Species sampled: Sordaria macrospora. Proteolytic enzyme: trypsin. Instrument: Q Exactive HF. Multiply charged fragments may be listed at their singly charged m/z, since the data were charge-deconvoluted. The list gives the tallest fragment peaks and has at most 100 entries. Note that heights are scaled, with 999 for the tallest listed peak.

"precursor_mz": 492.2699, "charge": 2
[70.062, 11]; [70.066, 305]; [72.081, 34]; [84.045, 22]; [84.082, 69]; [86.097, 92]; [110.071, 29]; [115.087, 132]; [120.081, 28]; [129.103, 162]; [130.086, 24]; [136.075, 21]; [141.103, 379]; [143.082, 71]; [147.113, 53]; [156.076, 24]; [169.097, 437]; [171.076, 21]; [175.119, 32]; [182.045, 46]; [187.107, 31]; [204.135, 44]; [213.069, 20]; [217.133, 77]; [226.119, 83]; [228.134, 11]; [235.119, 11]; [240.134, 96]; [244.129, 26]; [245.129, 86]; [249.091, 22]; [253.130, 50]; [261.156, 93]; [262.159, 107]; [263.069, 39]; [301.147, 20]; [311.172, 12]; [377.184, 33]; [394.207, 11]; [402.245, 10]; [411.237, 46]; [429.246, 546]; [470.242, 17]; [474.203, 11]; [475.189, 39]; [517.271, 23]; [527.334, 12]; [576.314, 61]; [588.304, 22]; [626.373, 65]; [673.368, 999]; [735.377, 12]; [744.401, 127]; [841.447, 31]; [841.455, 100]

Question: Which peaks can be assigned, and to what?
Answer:
- 147.113: y1 +K
- 204.135: y2 +G
- 429.246: y4 +PQ
- 576.314: y5 +F
- 673.368: y6 +P
- 744.401: y7 +A
- 841.455: y8 +P
- 143.082: b2 +AA
- 240.134: b3 +P
- 311.172: b4 +A
- 129.103: y1-H2O
- 130.086: y1-NH3
- 187.107: y2-NH3
- 411.237: y4-H2O
- 115.087: a2
- 141.103: internal-AP-CO
- 169.097: internal-AP
- 217.133: internal-PF-CO
- 226.119: internal-PQ
- 245.129: internal-PF
- 470.242: internal-PFPQ
- 70.066: P immonium
- 84.045: Q-NH3 immonium
- 84.082: K-NH3 immonium
- 120.081: F immonium

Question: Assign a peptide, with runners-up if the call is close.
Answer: AAPAPFPQGK (prob. 99%)

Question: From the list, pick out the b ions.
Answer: b2, b3 and b4.

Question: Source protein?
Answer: 60S ribosomal protein L8 (SMACR_03419, A0A8S8ZCL8), residues 9 to 18.

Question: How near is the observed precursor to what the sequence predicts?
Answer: Theoretical m/z = 492.2691, thus error = +1.7 ppm.